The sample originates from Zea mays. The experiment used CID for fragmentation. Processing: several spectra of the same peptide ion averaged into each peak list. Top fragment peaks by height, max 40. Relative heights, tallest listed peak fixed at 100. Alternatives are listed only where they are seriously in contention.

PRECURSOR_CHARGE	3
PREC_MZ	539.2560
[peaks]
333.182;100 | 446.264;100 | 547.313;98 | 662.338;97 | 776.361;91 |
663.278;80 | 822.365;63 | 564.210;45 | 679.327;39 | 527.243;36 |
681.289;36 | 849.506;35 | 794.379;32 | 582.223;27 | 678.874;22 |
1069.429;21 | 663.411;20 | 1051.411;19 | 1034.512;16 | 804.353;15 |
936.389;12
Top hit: EEWHVLC(cam)DTLASR, very high, 99%
Chemical formula: C69H106N20O23S
Calculated mass: 1614.7460 Da
Assigned peaks: [(333.182, "y3"), (446.264, "y4"), (547.313, "y5"), (564.210, "b4-H2O"), (582.223, "b4"), (662.338, "y6"), (663.278, "b5-H2O"), (679.327, "y11++"), (681.289, "b5"), (776.361, "b6-H2O"), (794.379, "b6"), (804.353, "y7-H2O"), (822.365, "y7"), (936.389, "b7-H2O"), (1034.512, "y9"), (1051.411, "b8-H2O"), (1069.429, "b8")]